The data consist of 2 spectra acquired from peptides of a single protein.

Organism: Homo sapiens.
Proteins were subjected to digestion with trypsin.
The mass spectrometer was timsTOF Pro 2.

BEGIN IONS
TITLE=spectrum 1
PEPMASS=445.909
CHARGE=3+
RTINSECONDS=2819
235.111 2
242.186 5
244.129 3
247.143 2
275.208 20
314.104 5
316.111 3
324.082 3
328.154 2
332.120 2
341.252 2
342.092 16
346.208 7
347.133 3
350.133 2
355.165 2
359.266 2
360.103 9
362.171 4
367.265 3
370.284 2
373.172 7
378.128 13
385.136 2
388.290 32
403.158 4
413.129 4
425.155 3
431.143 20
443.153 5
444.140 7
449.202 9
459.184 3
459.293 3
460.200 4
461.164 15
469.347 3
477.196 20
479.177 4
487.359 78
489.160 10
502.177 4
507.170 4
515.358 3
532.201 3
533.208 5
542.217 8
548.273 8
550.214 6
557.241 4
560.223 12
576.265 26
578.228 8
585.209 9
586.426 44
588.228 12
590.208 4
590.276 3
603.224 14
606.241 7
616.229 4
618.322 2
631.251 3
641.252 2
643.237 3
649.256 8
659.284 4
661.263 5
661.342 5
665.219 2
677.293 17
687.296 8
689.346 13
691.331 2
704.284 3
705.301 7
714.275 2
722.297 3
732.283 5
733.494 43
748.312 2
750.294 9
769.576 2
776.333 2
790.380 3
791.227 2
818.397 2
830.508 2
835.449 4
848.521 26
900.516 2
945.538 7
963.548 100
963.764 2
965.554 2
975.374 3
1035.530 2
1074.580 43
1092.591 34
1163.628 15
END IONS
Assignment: TAAEN[+0.9840]DFVVLKK
Certainty: near certain, 99%
Next best: none
Assigned peaks:
| m/z | ion |
|---|---|
| 242.186 | int. LK |
| 244.129 | b3 |
| 247.143 | int. FV |
| 275.208 | y2 |
| 316.111 | int. AEN[+0.9840] |
| 341.252 | int. VLK |
| 342.092 | int. EN[+0.9840]D-H2O |
| 355.165 | b4-H2O |
| 360.103 | int. EN[+0.9840]D |
| 362.171 | int. DFV |
| 373.172 | b4 |
| 378.128 | int. N[+0.9840]DF |
| 388.290 | y3 |
| 431.143 | int. AEN[+0.9840]D |
| 459.293 | int. FVVL |
| 469.347 | y4-H2O |
| 477.196 | int. N[+0.9840]DFV |
| 487.359 | y4 |
| 507.170 | int. EN[+0.9840]DF |
| 585.209 | b6-H2O |
| 586.426 | y5 |
| 603.224 | b6 |
| 722.297 | a7 |
| 732.283 | b7-H2O |
| 733.494 | y6 |
| 750.294 | b7 |
| 830.508 | y7-H2O |
| 848.521 | y7 |
| 945.538 | y8-H2O |
| 963.548 | y8 |
| 1074.580 | y9-H2O |
| 1092.591 | y9 |
| 1163.628 | y10 |

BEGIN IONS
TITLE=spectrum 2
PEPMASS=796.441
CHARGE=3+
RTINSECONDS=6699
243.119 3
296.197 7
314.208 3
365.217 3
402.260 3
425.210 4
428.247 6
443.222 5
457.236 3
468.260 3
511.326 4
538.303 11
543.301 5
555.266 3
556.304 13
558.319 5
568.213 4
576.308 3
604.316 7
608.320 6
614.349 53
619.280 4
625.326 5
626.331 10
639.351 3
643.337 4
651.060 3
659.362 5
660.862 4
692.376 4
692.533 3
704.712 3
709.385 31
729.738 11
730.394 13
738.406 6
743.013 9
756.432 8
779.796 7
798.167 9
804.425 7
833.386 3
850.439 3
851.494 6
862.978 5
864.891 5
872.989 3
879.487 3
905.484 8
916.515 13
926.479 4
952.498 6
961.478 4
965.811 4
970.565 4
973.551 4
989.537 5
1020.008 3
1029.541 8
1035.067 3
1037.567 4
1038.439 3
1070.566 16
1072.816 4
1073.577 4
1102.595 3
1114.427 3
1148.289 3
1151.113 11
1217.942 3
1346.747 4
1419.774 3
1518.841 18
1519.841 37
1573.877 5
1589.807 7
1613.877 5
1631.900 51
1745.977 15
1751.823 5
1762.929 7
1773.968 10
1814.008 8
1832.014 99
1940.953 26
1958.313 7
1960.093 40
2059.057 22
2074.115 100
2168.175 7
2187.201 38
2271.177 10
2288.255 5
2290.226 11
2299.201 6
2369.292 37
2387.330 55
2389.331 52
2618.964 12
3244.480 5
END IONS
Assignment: VTINQSLLTPLHVEIDPEIQK
Certainty: near certain, 99%
Next best: none
Assigned peaks:
| m/z | ion |
|---|---|
| 296.197 | b3-H2O |
| 314.208 | b3 |
| 428.247 | b4 |
| 443.222 | int. INQS |
| 538.303 | b5-H2O |
| 556.304 | b5 |
| 604.316 | y10++ |
| 614.349 | y5 |
| 625.326 | b6-H2O |
| 643.337 | b6 |
| 660.862 | y11++ |
| 709.385 | y12++ |
| 729.738 | y19+++ |
| 738.406 | b7-H2O |
| 756.432 | b7 |
| 851.494 | b8-H2O |
| 872.989 | y15++ |
| 916.515 | y16++ |
| 970.565 | b9 |
| 1037.567 | y18++ |
| 1070.566 | y9 |
| 1518.841 | y13 |
| 1613.877 | y14-H2O |
| 1631.900 | y14 |
| 1745.977 | a16 |
| 1773.968 | b16 |
| 1814.008 | y16-H2O |
| 1832.014 | y16 |
| 1960.093 | y17 |
| 2074.115 | y18 |
| 2187.201 | y19 |
| 2288.255 | y20 |
| 2387.330 | precursor |

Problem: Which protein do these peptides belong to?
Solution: Keratin, type II cytoskeletal 4 (KRT4, P19013).

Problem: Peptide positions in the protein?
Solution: VTINQSLLTPLHVEIDPEIQK (112-132), TAAENDFVVLKK (235-246).

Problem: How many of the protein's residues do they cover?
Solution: 33 of 520 residues; coverage 6%.